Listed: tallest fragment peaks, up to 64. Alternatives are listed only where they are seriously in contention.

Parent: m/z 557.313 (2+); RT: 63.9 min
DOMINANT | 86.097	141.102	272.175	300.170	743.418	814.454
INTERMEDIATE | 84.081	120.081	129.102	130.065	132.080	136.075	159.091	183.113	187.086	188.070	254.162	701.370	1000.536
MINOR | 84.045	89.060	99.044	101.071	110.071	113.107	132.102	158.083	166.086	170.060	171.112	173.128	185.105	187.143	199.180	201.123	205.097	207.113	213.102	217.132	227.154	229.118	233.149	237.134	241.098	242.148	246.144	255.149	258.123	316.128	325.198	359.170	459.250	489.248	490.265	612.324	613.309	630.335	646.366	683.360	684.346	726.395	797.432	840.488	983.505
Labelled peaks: {"132.102": "y1 +L", "246.144": "y2 +N", "490.265": "y4 +PF", "646.366": "y5 +R", "743.418": "y6 +P", "814.454": "y7 +A", "1000.536": "y8 +W", "300.170": "b2 +LW", "229.118": "y2-NH3", "726.395": "y6-NH3", "797.432": "y7-NH3", "983.505": "y8-NH3", "272.175": "a2", "254.162": "internal PR", "258.123": "internal WA", "325.198": "internal APR", "359.170": "internal PFN", "612.324": "internal PRPFN", "86.097": "immonium L/I", "120.081": "immonium F", "159.091": "immonium W"}
Candidate: LWAPRPFNL, probability 99%
PTMs: none; Calculated mass: 1112.6131 Da; Share of listed intensity explained: 57%; Bonds covered: 7 of 8; Source protein: Pre-mRNA-processing-splicing factor 8 (PRPF8, Q6P2Q9); Position in protein: 405-413; Species: Homo sapiens; Neutral mass: 1112.611 Da

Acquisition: Material from Homo sapiens was analysed. Sample preparation did not include digestion with a protease. Recorded on Q Exactive.